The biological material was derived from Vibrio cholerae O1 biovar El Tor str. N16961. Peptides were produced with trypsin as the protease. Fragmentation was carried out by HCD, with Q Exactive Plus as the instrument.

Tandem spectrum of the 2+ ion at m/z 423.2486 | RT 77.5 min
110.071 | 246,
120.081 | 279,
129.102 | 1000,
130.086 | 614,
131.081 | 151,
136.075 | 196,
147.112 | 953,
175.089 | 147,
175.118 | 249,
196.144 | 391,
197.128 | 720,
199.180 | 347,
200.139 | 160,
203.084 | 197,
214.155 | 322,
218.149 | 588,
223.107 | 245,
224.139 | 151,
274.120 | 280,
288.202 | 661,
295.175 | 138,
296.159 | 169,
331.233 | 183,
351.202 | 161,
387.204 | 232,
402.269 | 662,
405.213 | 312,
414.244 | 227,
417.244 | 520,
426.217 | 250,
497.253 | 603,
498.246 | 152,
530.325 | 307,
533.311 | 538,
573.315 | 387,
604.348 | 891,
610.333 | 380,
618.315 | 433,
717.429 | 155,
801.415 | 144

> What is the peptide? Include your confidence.
QLAMALAK
Match confidence: 0.99

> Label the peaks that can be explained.
y1-H2O	129.102
y1	147.112
y6	604.348
y4	402.269
y1-NH3	130.086
b5-H2O	497.253
y2	218.149
y5	533.311
b6-H2O	610.333
a2	214.155
int(AMA)	274.120
b4-H2O	426.217
int(LAMA)	387.204
precursor-H2O^2	414.244
int(AM)	203.084
y3	331.233
b3-NH3	296.159
y2-H2O	200.139
y7	717.429
b2-H2O	224.139
int(AM-CO)	175.089
b3-H2O	295.175

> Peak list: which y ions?
y1, y2, y3, y4, y5, y6 and y7.

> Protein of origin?
Chromosomal replication initiator protein DnaA (dnaA, Q9KVX6), residues 408 to 415.

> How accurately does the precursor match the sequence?
The calculated m/z is 423.2493, so the error is -1.7 ppm.

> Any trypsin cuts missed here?
Missed cleavages: none.